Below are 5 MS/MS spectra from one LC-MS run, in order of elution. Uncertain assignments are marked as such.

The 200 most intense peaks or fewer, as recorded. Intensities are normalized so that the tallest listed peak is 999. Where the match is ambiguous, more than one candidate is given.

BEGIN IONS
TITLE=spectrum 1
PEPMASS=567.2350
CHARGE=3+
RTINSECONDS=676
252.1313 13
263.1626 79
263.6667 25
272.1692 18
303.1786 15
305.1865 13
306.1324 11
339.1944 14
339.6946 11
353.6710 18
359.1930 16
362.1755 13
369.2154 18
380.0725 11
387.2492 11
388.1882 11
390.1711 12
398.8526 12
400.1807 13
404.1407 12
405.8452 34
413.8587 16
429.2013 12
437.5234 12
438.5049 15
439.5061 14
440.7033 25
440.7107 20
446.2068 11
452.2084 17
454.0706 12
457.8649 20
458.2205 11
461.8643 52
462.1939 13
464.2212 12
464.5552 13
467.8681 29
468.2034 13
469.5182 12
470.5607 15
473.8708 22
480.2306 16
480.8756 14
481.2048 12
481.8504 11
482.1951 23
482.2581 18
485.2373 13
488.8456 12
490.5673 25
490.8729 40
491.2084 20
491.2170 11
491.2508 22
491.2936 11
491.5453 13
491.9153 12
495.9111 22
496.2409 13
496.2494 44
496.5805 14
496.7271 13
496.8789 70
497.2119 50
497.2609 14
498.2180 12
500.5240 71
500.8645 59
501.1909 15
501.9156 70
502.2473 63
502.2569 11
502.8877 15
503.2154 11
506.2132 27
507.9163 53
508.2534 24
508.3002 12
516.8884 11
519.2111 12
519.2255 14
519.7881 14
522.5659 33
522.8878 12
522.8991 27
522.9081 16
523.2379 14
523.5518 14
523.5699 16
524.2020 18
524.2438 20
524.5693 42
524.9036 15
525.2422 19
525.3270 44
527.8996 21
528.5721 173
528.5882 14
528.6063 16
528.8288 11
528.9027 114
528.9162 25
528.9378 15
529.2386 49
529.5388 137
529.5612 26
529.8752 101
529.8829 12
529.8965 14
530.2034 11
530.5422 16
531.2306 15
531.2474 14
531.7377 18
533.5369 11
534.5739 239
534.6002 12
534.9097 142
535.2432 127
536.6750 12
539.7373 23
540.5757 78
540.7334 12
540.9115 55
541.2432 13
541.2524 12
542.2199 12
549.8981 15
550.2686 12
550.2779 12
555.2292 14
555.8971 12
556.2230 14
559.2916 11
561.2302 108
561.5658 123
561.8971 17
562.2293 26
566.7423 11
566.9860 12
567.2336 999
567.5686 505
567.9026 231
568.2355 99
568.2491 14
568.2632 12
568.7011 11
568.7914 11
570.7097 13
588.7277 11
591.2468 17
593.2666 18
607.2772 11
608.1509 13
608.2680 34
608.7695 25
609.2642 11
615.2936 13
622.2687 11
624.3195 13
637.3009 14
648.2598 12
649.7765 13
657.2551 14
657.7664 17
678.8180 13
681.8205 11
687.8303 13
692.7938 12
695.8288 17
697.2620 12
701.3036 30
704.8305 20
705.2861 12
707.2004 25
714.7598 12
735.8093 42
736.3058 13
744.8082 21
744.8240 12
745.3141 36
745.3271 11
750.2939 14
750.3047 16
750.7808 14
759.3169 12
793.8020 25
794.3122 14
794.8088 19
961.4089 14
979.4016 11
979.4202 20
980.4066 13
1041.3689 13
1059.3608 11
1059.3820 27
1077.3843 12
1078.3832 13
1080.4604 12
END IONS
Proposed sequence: LSGEHS[+79.9663]ESST[+79.9663]PRPR
Est. probability: 65%
Also possible: LSGEHSESS[+79.9663]T[+79.9663]PRPR (10%); LSGEHSES[+79.9663]ST[+79.9663]PRPR (5%); LSGEHS[+79.9663]ES[+79.9663]STPRPR (5%)
The doubt is over which residue is modified.
Protein: Pogo transposable element with ZNF domain (POGZ, Q7Z3K3); Residues: 1359-1372; Species: Homo sapiens
What each peak is, taking the likeliest candidate:
263.1626	y4²⁺
263.6667	y4²⁺ 13C
272.1692	y2
353.6710	y5²⁺
388.1882	y6-H2O²⁺
440.7033	y7²⁺
496.2494	a5
500.5240	y12³⁺
508.3002	y4-NH3
524.2438	b5
525.3270	y4
529.5388	y13³⁺
529.8752	y13³⁺ 13C
534.5739	p-H3PO4³⁺
534.9097	p-H3PO4³⁺ 13C
535.2432	p-H3PO4³⁺ 13C2
539.7373	y9-H3PO4²⁺
561.2302	p-H2O³⁺
561.5658	p-NH3³⁺
561.8971	p-NH3³⁺ 13C
562.2293	p-NH3³⁺ 13C2
567.2336	p³⁺
567.5686	p³⁺ 13C
567.9026	p³⁺ 13C2
568.2355	p³⁺ 13C3
588.7277	y9²⁺
593.2666	b6-H3PO4
608.2680	y10-H3PO4²⁺
608.7695	y10-H3PO4²⁺ 13C
648.2598	y10-H2O²⁺
657.2551	y10²⁺
701.3036	y12-H3PO4²⁺
714.7598	b12²⁺
744.8082	y13-H3PO4²⁺
745.3141	y13-H3PO4²⁺ 13C
750.2939	y12²⁺
793.8020	y13²⁺
1077.3843	b10-H3PO4
1078.3832	b10-H3PO4 13C

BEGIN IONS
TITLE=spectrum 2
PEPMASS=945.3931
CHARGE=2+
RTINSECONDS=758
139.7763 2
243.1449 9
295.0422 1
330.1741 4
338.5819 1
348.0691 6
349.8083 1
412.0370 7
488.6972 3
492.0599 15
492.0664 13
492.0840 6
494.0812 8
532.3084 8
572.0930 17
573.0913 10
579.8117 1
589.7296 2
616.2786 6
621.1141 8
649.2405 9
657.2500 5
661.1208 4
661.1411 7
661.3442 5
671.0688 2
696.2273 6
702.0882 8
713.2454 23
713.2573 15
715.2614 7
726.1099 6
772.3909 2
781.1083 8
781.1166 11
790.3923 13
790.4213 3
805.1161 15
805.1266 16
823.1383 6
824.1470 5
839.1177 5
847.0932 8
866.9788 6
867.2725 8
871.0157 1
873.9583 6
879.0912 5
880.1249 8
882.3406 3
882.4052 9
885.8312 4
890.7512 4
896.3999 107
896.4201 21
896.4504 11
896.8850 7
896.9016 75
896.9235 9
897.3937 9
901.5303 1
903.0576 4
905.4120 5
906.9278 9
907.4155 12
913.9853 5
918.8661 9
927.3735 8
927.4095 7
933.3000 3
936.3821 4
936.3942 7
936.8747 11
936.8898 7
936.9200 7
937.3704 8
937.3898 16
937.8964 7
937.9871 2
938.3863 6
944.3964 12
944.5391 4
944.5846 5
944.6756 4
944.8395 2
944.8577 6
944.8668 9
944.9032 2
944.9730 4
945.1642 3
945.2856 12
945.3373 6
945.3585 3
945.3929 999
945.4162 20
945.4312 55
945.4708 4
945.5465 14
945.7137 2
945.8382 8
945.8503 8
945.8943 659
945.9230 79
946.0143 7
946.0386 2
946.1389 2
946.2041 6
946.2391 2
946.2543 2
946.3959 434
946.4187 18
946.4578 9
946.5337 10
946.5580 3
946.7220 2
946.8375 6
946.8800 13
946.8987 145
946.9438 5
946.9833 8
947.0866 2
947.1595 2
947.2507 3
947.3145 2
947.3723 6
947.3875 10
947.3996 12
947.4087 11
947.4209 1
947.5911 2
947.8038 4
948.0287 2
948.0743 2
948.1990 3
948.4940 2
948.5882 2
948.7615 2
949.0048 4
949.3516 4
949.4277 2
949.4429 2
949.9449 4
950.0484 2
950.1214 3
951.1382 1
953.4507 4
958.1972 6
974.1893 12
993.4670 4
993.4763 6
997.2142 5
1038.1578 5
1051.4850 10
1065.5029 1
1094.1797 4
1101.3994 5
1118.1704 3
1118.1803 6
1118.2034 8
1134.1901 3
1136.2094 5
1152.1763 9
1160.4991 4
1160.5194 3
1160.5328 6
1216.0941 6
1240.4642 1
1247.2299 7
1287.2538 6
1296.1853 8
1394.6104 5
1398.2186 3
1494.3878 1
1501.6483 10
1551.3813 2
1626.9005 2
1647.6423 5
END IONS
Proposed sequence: KNSS[+79.9663]TDQGSDEEGSLQK
Est. probability: 60%
Also possible: KNSST[+79.9663]DQGSDEEGSLQK (20%); KNS[+79.9663]STDQGSDEEGSLQK (5%)
The doubt is over which residue is modified.
Protein: General transcription factor 3C polypeptide 1 (GTF3C1, Q12789); Residues: 1060-1076; Species: Homo sapiens
What each peak is, taking the likeliest candidate:
243.1449	b2
330.1741	b3
532.3084	y5
661.3442	y6
696.2273	b6-NH3
713.2454	b6
772.3909	y7-H2O
790.3923	y7
896.3999	p-H3PO4²⁺
905.4120	y8
936.3821	p-H2O²⁺
936.8747	p-NH3²⁺
936.8898	p-H2O²⁺ 13C
937.3704	p-NH3²⁺ 13C
945.3929	p²⁺
1160.4991	y11-NH3
1647.6423	y15

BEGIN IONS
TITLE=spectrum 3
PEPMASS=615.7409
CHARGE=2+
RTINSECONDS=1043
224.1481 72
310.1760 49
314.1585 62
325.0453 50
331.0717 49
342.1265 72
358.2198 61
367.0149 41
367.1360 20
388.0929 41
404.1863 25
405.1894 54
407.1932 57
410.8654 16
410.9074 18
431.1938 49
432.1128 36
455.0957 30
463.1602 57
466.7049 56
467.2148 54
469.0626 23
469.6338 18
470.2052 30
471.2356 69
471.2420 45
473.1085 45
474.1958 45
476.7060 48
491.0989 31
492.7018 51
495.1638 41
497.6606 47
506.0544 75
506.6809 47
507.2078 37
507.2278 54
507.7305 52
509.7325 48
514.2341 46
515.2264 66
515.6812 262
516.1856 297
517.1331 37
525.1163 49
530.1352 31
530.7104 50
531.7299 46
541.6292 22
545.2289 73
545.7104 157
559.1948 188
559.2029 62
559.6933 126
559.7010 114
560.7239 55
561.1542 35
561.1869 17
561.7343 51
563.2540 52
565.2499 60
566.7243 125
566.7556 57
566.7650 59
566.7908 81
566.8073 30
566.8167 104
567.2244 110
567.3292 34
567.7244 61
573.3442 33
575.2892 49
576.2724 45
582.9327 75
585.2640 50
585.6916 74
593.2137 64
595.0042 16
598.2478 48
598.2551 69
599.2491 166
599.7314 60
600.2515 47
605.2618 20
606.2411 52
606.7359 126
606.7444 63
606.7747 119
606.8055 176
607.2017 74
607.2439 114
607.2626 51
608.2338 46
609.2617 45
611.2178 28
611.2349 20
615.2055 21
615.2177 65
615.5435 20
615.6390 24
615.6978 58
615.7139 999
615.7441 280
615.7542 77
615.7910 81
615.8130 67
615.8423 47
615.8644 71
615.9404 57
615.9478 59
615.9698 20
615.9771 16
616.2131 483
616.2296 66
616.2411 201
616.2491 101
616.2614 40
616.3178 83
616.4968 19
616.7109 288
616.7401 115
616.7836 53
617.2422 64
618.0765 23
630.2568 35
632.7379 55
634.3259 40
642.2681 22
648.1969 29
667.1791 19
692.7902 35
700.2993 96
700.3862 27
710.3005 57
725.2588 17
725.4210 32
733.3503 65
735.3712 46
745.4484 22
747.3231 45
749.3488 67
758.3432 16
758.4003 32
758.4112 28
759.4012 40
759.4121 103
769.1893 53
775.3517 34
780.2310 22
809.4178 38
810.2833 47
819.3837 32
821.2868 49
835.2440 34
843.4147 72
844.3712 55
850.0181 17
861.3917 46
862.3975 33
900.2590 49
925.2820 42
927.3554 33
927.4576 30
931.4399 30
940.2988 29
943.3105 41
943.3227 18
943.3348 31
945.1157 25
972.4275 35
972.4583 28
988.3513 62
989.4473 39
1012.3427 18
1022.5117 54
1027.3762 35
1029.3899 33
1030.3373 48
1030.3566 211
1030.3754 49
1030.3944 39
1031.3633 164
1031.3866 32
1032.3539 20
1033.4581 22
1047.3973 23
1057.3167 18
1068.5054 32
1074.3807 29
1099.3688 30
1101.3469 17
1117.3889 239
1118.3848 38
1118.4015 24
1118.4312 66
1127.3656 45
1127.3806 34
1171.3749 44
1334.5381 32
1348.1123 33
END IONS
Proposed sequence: LSSY[+79.9663]TEC[+57.0215]YK
Est. probability: 98%
Mods: phosphorylation on Y4 and carbamidomethylation on C7; Calculated monoisotopic mass: 1229.4676 Da; Protein: MAP7 domain-containing protein 3 (MAP7D3, Q8IWC1); Residues: 488-496; Species: Homo sapiens
What each peak is:
310.1760	y2
432.1128	internal-SY[+79.9663]T
463.1602	y6-H2O²⁺
470.2052	y3
506.6809	y7-H2O²⁺
515.6812	y7²⁺
516.1856	y7²⁺ 13C
559.2029	y8²⁺
566.7556	p-H3PO4²⁺
599.2491	y4
600.2515	y4 13C
606.7359	p-H2O²⁺
615.7441	p²⁺
700.2993	y5
943.3227	y6
1012.3427	y7-H2O
1030.3566	y7
1031.3633	y7 13C
1099.3688	y8-H2O
1117.3889	y8
1118.3848	y8 13C
1118.4015	y8 13C

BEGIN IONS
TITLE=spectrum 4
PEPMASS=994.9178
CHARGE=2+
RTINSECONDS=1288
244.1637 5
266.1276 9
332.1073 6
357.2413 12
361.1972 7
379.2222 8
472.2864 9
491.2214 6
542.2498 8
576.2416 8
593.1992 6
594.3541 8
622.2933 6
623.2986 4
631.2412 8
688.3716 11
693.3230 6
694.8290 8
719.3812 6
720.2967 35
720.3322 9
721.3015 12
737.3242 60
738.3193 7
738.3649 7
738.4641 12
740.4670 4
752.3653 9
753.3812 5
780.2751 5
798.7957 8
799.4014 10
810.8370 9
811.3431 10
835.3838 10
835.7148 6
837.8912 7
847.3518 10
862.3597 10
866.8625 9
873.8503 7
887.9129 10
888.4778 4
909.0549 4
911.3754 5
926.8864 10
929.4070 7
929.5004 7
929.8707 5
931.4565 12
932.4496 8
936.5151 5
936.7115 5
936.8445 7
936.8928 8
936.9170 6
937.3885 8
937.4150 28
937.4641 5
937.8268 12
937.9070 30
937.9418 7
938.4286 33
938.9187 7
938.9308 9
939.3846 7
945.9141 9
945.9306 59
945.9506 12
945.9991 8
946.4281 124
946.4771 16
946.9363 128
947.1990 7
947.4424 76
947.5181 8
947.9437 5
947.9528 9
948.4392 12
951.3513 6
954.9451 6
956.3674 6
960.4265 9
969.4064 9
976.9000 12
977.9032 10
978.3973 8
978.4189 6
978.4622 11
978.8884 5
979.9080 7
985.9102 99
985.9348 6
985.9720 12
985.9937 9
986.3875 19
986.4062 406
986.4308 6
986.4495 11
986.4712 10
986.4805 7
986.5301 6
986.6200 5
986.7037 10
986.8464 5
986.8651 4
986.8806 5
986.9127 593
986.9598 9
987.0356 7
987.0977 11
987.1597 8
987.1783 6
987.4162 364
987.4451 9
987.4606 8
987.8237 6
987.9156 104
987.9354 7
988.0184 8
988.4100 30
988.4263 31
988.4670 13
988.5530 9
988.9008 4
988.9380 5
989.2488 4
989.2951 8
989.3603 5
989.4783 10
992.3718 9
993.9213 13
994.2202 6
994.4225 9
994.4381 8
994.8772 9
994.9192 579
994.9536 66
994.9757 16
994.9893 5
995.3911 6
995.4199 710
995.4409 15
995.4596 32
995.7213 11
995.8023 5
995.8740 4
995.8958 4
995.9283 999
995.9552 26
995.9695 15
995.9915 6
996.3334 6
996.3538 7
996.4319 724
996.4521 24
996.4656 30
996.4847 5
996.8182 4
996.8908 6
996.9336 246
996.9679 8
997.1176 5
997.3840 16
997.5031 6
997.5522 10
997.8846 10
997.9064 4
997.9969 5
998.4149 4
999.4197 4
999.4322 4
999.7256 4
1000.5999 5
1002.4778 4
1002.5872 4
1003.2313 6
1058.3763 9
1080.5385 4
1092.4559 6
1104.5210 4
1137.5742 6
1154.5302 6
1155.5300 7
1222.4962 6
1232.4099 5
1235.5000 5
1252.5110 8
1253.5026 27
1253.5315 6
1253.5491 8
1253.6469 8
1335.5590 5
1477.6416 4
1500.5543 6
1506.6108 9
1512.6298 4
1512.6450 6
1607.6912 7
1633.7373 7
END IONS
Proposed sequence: QHLENDPGSNEDT[+79.9663]DIPK
Est. probability: 45%
Also possible: QHLENDPGS[+79.9663]NEDTDIPK (45%)
The doubt is over which residue is modified.
Protein: Thioredoxin-like protein 1 (TXNL1, O43396); Residues: 105-121; Species: Homo sapiens
What each peak is, taking the likeliest candidate:
244.1637	y2
266.1276	b2
361.1972	b3-H2O
472.2864	y4
491.2214	b4-NH3
622.2933	b5
623.2986	b5 13C
720.2967	b6-NH3
721.3015	b6-NH3 13C
737.3242	b6
862.3597	y15²⁺
945.9306	p-H3PO4²⁺
946.4281	p-H3PO4²⁺ 13C
946.9363	p-H3PO4²⁺ 13C2
947.4424	p-H3PO4²⁺ 13C3
960.4265	b9-H2O
978.4189	b9
985.9102	p-H2O²⁺
986.4062	p-NH3²⁺
994.9192	p²⁺
1092.4559	b10
1154.5302	y11-H3PO4
1155.5300	y11-H3PO4 13C
1235.5000	y11-NH3
1252.5110	y11
1500.5543	b13-NH3
1512.6450	y14-H3PO4

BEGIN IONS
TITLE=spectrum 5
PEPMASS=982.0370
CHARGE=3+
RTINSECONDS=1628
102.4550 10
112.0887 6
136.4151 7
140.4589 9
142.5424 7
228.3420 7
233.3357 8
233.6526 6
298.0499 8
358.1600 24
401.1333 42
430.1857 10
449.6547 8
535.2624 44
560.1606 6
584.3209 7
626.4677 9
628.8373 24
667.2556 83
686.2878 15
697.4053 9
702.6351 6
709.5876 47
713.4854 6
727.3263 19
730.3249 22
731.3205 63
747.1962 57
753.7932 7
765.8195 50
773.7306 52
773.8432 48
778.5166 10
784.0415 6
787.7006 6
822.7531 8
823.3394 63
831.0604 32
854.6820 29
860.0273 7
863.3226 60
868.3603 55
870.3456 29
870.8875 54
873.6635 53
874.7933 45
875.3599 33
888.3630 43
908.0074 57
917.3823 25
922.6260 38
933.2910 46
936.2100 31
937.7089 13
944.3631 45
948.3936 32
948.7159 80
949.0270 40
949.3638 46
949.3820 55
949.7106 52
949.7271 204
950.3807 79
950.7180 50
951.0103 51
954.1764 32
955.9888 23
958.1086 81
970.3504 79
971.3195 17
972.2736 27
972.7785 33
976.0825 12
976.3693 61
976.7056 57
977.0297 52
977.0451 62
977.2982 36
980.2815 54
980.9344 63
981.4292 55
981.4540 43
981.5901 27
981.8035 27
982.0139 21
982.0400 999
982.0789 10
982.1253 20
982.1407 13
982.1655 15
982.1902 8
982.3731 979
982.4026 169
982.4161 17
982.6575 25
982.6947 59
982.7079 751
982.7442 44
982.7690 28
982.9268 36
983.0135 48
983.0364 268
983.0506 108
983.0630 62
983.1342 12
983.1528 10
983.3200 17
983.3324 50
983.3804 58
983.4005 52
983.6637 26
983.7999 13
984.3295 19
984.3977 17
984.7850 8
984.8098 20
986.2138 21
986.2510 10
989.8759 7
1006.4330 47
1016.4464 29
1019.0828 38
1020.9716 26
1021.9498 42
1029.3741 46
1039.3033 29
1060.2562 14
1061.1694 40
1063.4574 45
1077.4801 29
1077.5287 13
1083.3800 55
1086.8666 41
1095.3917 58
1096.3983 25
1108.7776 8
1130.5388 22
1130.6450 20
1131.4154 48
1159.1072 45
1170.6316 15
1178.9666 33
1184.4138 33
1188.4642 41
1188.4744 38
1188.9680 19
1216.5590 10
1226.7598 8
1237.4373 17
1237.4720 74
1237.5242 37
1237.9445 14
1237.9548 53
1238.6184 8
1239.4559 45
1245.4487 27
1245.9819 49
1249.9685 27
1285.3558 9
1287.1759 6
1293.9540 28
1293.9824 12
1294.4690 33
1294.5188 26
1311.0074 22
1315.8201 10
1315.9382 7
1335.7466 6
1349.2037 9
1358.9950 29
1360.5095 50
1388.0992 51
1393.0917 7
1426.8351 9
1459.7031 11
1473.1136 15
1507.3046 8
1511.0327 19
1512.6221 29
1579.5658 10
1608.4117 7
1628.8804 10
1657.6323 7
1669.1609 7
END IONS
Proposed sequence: VEENPDADSDFDAKS[+79.9663]S[+79.9663]ADDEIEETR
Est. probability: 60%
Also possible: VEENPDADS[+79.9663]DFDAKS[+79.9663]SADDEIEETR (15%); VEENPDADS[+79.9663]DFDAKSS[+79.9663]ADDEIEETR (15%)
The doubt is over which residue is modified.
Protein: Nuclear speckle splicing regulatory protein 1 (NSRP1, Q9H0G5); Residues: 240-264; Species: Homo sapiens
What each peak is, taking the likeliest candidate:
358.1600	b3
667.2556	b6-NH3
863.3226	y14²⁺
870.3456	b8
949.3820	p-H3PO4³⁺
949.7106	p-H3PO4³⁺ 13C
976.3693	p-NH3³⁺
976.7056	p-NH3³⁺ 13C
977.0451	p-NH3³⁺ 13C2
982.0400	p³⁺
1006.4330	y8
1029.3741	y17-NH3²⁺
1077.4801	y9
1086.8666	y18-NH3²⁺
1095.3917	y18²⁺
1293.9824	y22²⁺
1512.6221	y13-H3PO4

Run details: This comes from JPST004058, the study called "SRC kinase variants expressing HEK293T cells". Sample from Homo sapiens. HEK293T cells expressing GFP-fused SRC kinase domain variants were compared with GFP-only control cells. Phosphopeptides were enriched and analysed by phosphoproteomics to study the effects of the variants. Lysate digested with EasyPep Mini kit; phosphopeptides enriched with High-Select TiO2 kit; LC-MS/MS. The enzyme used for digestion was trypsin.